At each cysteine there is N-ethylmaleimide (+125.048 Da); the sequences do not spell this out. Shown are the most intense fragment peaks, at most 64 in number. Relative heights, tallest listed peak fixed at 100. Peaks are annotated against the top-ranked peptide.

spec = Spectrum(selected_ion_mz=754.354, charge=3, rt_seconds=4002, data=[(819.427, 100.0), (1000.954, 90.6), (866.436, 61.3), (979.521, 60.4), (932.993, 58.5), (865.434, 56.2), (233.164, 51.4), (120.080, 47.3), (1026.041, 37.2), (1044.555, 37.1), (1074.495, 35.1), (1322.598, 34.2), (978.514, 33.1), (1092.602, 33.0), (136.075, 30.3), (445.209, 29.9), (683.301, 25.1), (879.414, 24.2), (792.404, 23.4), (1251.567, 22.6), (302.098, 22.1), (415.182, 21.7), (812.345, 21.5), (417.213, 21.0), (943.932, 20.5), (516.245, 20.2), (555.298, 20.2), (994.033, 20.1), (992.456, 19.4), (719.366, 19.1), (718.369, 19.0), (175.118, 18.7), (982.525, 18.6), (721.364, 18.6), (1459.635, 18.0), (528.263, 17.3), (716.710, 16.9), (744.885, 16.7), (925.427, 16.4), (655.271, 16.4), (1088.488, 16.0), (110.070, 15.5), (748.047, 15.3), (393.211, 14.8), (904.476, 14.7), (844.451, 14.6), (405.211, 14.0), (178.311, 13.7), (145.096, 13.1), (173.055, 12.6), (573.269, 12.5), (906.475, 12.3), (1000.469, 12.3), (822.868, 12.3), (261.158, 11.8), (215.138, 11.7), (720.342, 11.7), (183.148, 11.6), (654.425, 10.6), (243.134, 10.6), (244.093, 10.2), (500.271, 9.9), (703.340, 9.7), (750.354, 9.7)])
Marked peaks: y1 +R (175.118); y3 +TE (405.211); y5 +YD (683.301); y6 +E (812.345); y7 +L (925.427); y8 +Y (1088.488); y9 +Y (1251.567); y10 +A (1322.598); y11 +H (1459.635); y13^2 +NA (822.868); y14^2 +L (879.414); y15^2 +E (943.932); y16^2 +N (1000.954); y17^2 +F (1074.495); b2 +LF (261.158); y16-NH3^2 (992.456); a2 (233.164); Imm-H (110.070); Imm-F (120.080); Imm-Y (136.075)
Call: LFNELNAHAYYLEYDTER 0.50; else IFNELNAHAYYLEYDTER 0.50
The sequence fits with Ile and with Leu.
Measured neutral mass: 2260.040 Da
Probable co-eluting peptide: GDELLIFYGHSVR, charge 2, m/z 753.39; its peaks: b2 (173.055); b3 (302.098); b4 (415.182); y5 (555.298); y6 (718.369); y7 (865.434); y8 (978.514)

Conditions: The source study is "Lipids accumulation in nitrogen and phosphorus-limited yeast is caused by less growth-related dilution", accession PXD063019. Species in the dataset: Yarrowia lipolytica and Rhodotorula toruloides. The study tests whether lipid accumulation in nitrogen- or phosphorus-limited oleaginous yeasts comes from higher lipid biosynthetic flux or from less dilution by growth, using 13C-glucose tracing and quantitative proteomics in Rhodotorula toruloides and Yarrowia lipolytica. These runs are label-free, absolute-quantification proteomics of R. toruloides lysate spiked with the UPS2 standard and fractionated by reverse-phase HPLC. Recorded for this sample: strain: IFO0880; material: cells; method: label-free data-dependent acquisition, Orbitrap Fusion Lumos. Cleaved with trypsin. Fragmentation by HCD.